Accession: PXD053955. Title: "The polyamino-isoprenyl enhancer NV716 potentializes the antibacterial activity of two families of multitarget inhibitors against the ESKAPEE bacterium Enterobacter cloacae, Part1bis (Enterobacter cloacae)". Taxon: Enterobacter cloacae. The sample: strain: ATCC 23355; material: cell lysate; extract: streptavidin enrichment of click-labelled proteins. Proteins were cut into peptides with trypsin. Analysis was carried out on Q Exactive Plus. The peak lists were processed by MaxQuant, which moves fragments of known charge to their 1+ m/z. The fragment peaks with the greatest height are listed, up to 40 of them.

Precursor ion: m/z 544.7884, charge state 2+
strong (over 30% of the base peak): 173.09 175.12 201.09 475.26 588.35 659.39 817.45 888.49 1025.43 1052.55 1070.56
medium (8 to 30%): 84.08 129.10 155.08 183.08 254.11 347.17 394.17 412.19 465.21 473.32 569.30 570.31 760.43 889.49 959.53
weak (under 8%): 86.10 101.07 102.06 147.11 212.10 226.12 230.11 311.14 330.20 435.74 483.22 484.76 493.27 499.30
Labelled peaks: {"y1 +R": 175.12, "y3 +GD": 347.17, "y4 +K": 475.26, "y5 +L": 588.35, "y6 +A": 659.39, "y6²⁺": 330.20, "y7 +T": 760.43, "y8 +G": 817.45, "y9 +A": 888.49, "y10 +A": 959.53, "b2 +EA": 201.09, "y9-H2O²⁺": 435.74, "b2-H2O": 183.08, "b3-H2O": 254.11, "b4-H2O": 311.14, "b5-H2O": 412.19, "b6-H2O": 483.22, "a1": 102.06, "a2": 173.09, "int(AGT-H2O)": 212.10, "int(AGT)": 230.11, "Imm-K-NH3": 84.08, "Imm-L/I": 86.10}
Candidate: EAAGTALKGDR, 99%
PTMs: none
Formula: C44H77N15O17
Matched intensity: 65%
Backbone bonds with an ion: 9 of 10
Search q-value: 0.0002
Observed mass: 1087.562 Da
Stretches of unproven order: G9-D10